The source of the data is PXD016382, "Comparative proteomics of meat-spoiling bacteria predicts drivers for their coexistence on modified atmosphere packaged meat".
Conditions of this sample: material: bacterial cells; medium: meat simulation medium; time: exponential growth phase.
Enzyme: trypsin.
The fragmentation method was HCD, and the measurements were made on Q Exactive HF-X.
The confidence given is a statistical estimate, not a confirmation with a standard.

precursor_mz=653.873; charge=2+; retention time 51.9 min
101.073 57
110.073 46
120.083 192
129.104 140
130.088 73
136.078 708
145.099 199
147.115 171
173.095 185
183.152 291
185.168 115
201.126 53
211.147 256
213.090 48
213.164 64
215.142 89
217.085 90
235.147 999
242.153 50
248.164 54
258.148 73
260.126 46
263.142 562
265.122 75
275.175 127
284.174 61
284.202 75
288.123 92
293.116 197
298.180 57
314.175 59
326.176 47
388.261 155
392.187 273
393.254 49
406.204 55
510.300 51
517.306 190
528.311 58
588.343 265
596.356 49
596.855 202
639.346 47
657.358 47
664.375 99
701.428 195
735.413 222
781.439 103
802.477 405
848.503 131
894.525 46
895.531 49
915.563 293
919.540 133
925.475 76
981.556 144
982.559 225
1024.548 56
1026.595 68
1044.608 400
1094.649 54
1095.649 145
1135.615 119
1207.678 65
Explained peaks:
* 147.115 = y1
* 275.175 = y2
* 388.261 = y3
* 517.306 = y4
* 588.343 = y5
* 701.428 = y6
* 802.477 = y7
* 915.563 = y8
* 1044.608 = y9
* 1207.678 = y10
* 263.142 = b2
* 392.187 = b3
* 129.104 = y1-H2O
* 130.088 = y1-NH3
* 258.148 = y2-NH3
* 1026.595 = y9-H2O
* 235.147 = a2
* 215.142 = internal LT
* 242.153 = internal LQ
* 265.122 = internal YE-CO
* 293.116 = internal YE
* 314.175 = internal LAE
* 406.204 = internal YEL
* 101.073 = Q immonium
* 136.078 = Y immonium
Sequence: VYELTLAELQK
Certainty: secure
Mods: none; Intensity explained: 58%; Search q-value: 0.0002; Residues the ladder does not order: none
Likely interfering peptide: TASEALAFAEAVK (2+, m/z 654.35): b2 173.095, b3 260.126, y6 664.375, y7 735.413, y8 848.503, y9 919.540, y11 1135.615